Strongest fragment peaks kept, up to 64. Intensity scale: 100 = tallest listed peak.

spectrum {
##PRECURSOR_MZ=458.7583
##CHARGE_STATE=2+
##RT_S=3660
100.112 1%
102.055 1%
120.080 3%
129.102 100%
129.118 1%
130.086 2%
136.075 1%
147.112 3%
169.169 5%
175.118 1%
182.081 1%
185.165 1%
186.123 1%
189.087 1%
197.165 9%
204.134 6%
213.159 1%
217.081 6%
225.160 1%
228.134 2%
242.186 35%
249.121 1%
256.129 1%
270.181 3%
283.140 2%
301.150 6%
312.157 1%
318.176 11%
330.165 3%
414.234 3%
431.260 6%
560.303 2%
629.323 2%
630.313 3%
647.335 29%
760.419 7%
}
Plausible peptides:
#1 [Carbamidomethyl]-VISELNGK [90%]
Monoisotopic mass: 915.5025 Da | Cleavages seen: 7 of 7 | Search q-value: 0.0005 | Source protein: Large ribosomal subunit protein P2 (RPLP2, P05387) | Protein's organism: Homo sapiens | Residues whose order the peaks leave open: none
Peak annotations: 102.055 (imm. E) | 129.102 (a1) | 130.086 (y1-NH3) | 147.112 (y1) | 186.123 (y2-H2O) | 189.087 (internal SE-CO) | 204.134 (y2) | 217.081 (internal SE) | 228.134 (internal LN) | 242.186 (a2) | 270.181 (b2) | 301.150 (y3-NH3) | 312.157 (internal ISE-H2O) | 318.176 (y3) | 330.165 (internal ISE) | 414.234 (y4-NH3) | 431.260 (y4) | 560.303 (y5) | 629.323 (y6-H2O) | 630.313 (y6-NH3) | 647.335 (y6) | 760.419 (y7)

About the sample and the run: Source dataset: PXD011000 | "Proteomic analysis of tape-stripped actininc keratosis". The sample was sourced from Homo sapiens. Recorded for this sample: material: tape-stripped skin stratum corneum; clinical group: normal skin. Proteins were proteolysed with trypsin. Instrument: Q Exactive, HCD.